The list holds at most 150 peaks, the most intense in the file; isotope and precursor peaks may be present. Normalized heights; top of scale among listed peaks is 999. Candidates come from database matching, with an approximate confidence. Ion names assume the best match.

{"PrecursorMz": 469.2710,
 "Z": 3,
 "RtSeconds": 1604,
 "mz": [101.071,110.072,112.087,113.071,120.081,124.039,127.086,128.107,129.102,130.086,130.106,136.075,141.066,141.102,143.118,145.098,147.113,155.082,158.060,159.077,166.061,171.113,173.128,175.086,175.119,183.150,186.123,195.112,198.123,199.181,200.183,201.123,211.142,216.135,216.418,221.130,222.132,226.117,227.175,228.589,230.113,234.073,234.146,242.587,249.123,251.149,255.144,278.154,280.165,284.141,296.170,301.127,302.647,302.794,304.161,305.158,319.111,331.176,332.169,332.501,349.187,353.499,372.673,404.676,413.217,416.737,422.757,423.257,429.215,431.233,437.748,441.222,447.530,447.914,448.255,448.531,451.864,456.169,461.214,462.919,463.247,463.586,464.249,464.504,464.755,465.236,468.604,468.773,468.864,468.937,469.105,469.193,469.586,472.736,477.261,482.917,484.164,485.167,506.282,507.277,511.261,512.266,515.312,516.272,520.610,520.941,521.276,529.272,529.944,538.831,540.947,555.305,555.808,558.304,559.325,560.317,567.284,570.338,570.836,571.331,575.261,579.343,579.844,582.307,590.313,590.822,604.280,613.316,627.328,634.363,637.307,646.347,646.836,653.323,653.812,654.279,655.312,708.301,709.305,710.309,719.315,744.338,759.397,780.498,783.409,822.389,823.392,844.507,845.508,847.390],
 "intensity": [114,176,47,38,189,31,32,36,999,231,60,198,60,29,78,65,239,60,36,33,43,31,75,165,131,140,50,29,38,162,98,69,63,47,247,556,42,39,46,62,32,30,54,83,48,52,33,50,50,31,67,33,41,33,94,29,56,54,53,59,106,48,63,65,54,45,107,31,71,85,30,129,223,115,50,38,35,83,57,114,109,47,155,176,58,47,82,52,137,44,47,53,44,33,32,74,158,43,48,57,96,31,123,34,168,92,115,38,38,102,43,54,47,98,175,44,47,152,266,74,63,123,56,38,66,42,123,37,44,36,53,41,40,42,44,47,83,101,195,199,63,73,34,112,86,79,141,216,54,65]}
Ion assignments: 147.113 y1 +K; 844.507 y7; 422.757 y7++; 515.312 y9++ +GK; 579.343 y10++ +Q; 249.123 b2 +TF; 129.102 y1-H2O; 130.086 y1-NH3; 570.836 y10-NH3++; 221.130 a2; 349.187 a3; 429.215 internal PIM(ox)A; 101.071 imm(Q); 112.087 imm(R-NH3); 120.081 imm(F); 130.106 y1-H2O M+1; 222.132 a2 M+1; 423.257 y7++ M+1; 579.844 y10++ M+1; 845.508 y7 M+1
Candidate: TFQGKPIM(ox)ARIK - 90%
PTMs: oxidation on M8
Chemical formula: C63H108N18O16S
Monoisotopic mass: 1404.7911 Da
Share of listed intensity explained: 28%
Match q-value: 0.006
Protein match: La-related protein 4 (Larp4, Q8BWW4)
Organism: Mus musculus
Neutral mass: 1404.791 Da
Stretches of unproven order: T1-F2, G4-K5, P6-I11

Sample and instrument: Origin (species): Mus musculus. The sample: strain: NRAS-mutated mouse melanoma cells; material: cultured melanoma cells; medium: HAM F-12 with 10% fetal bovine serum; extract: anti-ARAF immunoprecipitation, on-bead tryptic digest. Cleavage enzyme: trypsin. The fragmentation method was HCD, and the measurements were made on Q Exactive HF-X.